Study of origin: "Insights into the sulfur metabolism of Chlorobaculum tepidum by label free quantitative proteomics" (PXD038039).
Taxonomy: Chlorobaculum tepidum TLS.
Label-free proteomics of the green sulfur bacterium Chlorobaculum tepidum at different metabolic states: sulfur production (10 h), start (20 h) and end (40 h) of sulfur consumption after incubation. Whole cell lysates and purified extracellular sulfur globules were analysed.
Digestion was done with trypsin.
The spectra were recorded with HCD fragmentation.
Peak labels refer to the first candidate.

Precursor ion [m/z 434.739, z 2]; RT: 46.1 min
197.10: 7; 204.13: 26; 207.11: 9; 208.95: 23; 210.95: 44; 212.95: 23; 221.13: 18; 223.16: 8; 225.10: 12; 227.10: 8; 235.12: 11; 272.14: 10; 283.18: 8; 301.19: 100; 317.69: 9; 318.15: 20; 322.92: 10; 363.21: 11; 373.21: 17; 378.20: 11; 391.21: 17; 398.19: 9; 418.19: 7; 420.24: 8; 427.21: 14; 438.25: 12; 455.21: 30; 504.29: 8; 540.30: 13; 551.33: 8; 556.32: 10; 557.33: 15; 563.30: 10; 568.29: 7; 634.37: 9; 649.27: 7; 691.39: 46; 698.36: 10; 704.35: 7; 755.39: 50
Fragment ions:
  204.13 y2
  301.19 y3
  438.25 y4
  551.33 y5
  698.36 y6
  755.39 y7
  378.20 y7²⁺
  318.15 b3
  568.29 b5
  283.18 y3-H2O
  420.24 y4-H2O
  634.37 y6-CH4SO
  691.39 y7-CH4SO
  504.29 b5-CH4SO
  704.35 b7-H2O
  540.30 a5
  398.19 int M(+15.99)LH
  455.21 int GM(+15.99)LH
Candidates:
  LGM(+15.99)LHPGK | 0.99
Share of listed intensity explained: 56%
From protein: Peroxiredoxin (CT1747, Q8KBN8)
Protein's organism: Chlorobaculum tepidum